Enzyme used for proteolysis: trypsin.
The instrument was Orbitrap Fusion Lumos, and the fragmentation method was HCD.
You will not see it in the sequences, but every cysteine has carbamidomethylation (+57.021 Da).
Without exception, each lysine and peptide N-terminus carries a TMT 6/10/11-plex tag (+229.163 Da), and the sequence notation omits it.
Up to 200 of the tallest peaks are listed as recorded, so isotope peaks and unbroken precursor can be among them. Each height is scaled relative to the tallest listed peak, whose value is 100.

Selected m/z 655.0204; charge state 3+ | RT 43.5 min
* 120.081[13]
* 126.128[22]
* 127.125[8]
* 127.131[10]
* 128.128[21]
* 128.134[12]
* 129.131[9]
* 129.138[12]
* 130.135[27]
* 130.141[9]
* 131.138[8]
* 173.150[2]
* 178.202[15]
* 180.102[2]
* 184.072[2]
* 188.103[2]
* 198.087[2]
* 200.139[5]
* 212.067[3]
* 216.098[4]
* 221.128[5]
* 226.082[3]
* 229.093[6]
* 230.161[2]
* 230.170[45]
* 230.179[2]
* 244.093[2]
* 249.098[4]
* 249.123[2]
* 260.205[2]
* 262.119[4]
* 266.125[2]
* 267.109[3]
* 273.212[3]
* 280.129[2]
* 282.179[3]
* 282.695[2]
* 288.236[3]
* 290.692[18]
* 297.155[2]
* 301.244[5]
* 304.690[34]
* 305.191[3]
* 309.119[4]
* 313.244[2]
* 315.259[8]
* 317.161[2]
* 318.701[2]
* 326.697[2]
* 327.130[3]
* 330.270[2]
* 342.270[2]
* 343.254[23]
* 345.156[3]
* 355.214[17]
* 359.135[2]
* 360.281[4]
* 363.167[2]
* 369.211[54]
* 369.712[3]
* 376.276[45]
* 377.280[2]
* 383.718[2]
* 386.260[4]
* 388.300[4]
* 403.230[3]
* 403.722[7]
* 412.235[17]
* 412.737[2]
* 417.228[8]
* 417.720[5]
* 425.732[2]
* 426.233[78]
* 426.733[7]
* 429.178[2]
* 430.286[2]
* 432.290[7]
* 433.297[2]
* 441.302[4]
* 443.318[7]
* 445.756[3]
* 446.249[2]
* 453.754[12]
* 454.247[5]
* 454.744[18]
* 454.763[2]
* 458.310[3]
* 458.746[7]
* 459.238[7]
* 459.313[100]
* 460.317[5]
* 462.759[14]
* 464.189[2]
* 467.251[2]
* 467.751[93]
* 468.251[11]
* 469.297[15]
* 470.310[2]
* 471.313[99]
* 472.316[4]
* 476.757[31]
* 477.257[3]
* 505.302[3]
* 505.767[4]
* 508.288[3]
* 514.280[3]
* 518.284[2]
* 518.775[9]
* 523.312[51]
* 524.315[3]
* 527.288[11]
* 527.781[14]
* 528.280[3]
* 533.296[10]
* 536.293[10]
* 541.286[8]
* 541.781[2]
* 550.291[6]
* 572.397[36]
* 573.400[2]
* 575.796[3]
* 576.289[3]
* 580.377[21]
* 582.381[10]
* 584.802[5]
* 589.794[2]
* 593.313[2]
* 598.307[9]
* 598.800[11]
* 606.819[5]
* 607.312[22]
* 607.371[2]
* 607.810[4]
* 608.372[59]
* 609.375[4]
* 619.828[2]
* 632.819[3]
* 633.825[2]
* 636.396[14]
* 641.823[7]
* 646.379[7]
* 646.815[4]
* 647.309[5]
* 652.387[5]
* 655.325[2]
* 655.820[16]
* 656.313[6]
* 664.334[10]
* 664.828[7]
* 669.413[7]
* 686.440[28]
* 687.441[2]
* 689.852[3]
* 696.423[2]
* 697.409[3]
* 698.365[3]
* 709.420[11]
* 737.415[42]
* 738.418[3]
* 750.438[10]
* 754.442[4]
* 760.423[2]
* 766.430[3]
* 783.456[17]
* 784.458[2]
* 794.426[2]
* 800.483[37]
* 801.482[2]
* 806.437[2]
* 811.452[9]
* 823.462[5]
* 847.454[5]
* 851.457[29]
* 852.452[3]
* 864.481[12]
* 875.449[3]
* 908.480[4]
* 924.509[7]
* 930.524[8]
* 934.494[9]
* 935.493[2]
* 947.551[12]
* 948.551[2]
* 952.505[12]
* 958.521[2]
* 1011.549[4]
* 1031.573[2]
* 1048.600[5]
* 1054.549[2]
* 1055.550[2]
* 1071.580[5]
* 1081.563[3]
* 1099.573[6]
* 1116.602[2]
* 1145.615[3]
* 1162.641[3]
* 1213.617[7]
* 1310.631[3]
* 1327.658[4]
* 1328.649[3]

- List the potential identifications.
  LQHENTFNNIM(ox)K, 0.99

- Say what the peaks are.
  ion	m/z
y1+	376.28
y2+	523.31
y3+	636.40
y3++	318.70
y4+	750.44
y5+	864.48
y6+	1011.55
b1+	343.25
b2+	471.31
b3+	608.37
b3++	304.69
b4+	737.42
b4++	369.21
b5+	851.46
b5++	426.23
b6+	952.51
b6++	476.76
b7+	1099.57
b7++	550.29
b8+	1213.62
b8++	607.31
b9+	1327.66
b9++	664.33
y2-CH4SO+	459.31
y2-H2O+	505.30
y3-CH4SO+	572.40
y4-CH4SO+	686.44
y5-CH4SO+	800.48
y5-NH3+	847.45
y6-CH4SO+	947.55
y7-CH4SO+	1048.60
y8-CH4SO+	1162.64
b5-H2O++	417.23
b5-NH3++	417.72
b6-H2O+	934.49
b6-H2O++	467.75
b7-H2O+	1081.56
b7-H2O++	541.29
b8-H2O++	598.31
b8-NH3++	598.80
b9-NH3+	1310.63
a1+	315.26
a2+	443.32
a3+	580.38
a4+	709.42
a5+	823.46
a6+	924.51
a7+	1071.58
int. NT-CO	188.10
int. NT-H2O	198.09
int. NT	216.10
int. TF-CO	221.13
int. EN-H2O	226.08
int. NN	229.09
int. EN	244.09
int. HE-H2O	249.10
int. TF	249.12
int. FN	262.12
int. QH	266.13
int. HE	267.11
int. NTF-H2O	345.16
int. NTF	363.17
Imm-F	120.08
intact tag	230.17
tag reporter	126.13
tag reporter	127.13
tag reporter	127.13
tag reporter	128.13
tag reporter	128.13
tag reporter	129.13
tag reporter	129.14
tag reporter	130.14
tag reporter	130.14
tag reporter	131.14
b3++ isotope	305.19
b4++ isotope	369.71
y1+ isotope	377.28
b5++ isotope	426.73
y2-CH4SO+ isotope	460.32
b6-H2O++ isotope	468.25
b2+ isotope	472.32
b6++ isotope	477.26
y2+ isotope	524.32
y3-CH4SO+ isotope	573.40
b8++ isotope	607.81
b3+ isotope	609.38
y4-CH4SO+ isotope	687.44
b4+ isotope	738.42
y5-CH4SO+ isotope	801.48
b6-H2O+ isotope	935.49
y6-CH4SO+ isotope	948.55

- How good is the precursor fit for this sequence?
  theoretical_mz=655.0206; error=-0.3 ppm.

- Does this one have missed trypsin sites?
  Count: 0.

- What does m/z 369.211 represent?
  At m/z 369.211: b4++, corresponding to the first 4 residues (LQHE), charge 2+.